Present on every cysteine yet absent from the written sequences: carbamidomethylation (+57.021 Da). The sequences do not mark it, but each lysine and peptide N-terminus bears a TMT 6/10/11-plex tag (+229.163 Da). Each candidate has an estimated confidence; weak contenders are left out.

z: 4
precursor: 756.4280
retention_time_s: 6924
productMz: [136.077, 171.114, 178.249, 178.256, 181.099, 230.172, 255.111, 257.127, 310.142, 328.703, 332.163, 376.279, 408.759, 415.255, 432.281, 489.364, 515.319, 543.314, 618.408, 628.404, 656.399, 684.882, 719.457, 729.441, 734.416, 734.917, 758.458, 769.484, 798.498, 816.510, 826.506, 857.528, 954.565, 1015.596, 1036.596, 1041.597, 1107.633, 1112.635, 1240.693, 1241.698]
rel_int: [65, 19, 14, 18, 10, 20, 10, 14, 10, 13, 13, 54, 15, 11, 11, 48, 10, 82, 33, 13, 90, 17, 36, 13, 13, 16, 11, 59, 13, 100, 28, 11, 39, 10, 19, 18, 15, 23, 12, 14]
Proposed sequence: ANQILGQSAQQVYSVVAGYPTEIK [confident, 99%]
Formula: C130[13C]8H222N32[15N]2O41; Calculated mass: 3021.6541 Da; Share of listed intensity explained: 82%; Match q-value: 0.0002; Protein: Adenosylcobinamide kinase (Dhaf_3286, B8G2F4); Position in protein: 166-189; Protein's organism: Desulfitobacterium hafniense; Order not fixed by the main ion series: A1-N2, Q11-V16, G18-Y19
Fragment ions:
- 136.077: imm. Y
- 171.114: internal LG
- 230.172: cleaved tag
- 257.127: internal QQ
- 376.279: y1
- 408.759: y5²⁺
- 415.255: b2
- 489.364: y2
- 515.319: a3
- 543.314: b3
- 618.408: y3
- 628.404: a4
- 656.399: b4
- 719.457: y4
- 769.484: b5
- 798.498: y5-H2O
- 816.510: y5
- 826.506: b6
- 954.565: b7
- 1036.596: y7
- 1041.597: b8
- 1107.633: y8
- 1112.635: b9
- 1240.693: b10
- 1241.698: b10 13C

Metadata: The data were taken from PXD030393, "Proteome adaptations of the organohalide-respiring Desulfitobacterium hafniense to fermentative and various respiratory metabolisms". Organism of origin: Desulfitobacterium hafniense DCB-2. The peptides result from digestion with trypsin. Acquisition: HCD on Orbitrap Fusion Lumos.